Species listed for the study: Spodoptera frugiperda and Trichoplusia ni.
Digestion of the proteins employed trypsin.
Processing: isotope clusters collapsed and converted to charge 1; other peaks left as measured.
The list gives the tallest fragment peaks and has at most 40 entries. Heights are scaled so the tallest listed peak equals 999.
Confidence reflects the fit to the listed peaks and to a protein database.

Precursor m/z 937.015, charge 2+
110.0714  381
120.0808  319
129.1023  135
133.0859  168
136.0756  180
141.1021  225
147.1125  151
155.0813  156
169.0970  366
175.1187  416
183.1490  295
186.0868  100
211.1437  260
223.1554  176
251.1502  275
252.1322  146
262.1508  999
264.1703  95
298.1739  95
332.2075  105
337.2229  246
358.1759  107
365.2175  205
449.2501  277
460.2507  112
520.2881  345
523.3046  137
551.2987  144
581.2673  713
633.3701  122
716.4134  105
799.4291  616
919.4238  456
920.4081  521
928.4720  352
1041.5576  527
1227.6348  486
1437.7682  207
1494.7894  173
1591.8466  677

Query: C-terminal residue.
Arginine, R.

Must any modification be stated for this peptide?
No, there is none to report.

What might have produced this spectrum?
APLPGPLWLEPLEAVDR
Confidence: confident

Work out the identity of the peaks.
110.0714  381 none
120.0808  319 none
129.1023  135 none
133.0859  168 none
136.0756  180 none
141.1021  225 a2
147.1125  151 none
155.0813  156 none
169.0970  366 b2
175.1187  416 y1
183.1490  295 none
186.0868  100 none
211.1437  260 none
223.1554  176 none
251.1502  275 none
252.1322  146 int. PGP
262.1508  999 none
264.1703  95 b3-H2O
298.1739  95 none
332.2075  105 none
337.2229  246 none
358.1759  107 none
365.2175  205 int. PLPG
449.2501  277 none
460.2507  112 y4
520.2881  345 none
523.3046  137 none
551.2987  144 int. PGPLW
581.2673  713 none
633.3701  122 none
716.4134  105 none
799.4291  616 y7
919.4238  456 none
920.4081  521 none
928.4720  352 y8
1041.5576  527 y9
1227.6348  486 y10
1437.7682  207 y12
1494.7894  173 y13
1591.8466  677 y14